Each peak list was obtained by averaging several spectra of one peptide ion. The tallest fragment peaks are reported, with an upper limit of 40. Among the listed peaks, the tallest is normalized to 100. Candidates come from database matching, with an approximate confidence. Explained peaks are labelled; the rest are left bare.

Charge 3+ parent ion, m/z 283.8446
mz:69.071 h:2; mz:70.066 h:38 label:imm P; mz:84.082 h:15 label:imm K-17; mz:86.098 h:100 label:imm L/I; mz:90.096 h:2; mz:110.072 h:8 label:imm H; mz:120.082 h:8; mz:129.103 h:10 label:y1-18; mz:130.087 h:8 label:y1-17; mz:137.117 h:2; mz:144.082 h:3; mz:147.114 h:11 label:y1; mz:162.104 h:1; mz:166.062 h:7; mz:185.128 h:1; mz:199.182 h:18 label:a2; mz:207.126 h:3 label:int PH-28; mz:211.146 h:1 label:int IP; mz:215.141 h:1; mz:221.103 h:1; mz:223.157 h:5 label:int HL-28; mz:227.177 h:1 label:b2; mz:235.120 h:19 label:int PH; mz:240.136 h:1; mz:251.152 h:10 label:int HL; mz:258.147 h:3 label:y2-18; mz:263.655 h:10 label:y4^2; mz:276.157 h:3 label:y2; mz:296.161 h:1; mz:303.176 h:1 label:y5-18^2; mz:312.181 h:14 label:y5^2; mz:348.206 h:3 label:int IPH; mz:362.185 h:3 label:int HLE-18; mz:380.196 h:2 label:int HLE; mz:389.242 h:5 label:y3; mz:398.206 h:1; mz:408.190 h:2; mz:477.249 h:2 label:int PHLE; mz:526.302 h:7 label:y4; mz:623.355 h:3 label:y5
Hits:
* LIPHLEK	near certain
Mods: none
Matched intensity: 90%
Protein match: Serum amyloid P-component (Apcs, P12246)
Protein's organism: Mus musculus

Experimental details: Source organism: Mus musculus. MS2 fragmentation method: HCD.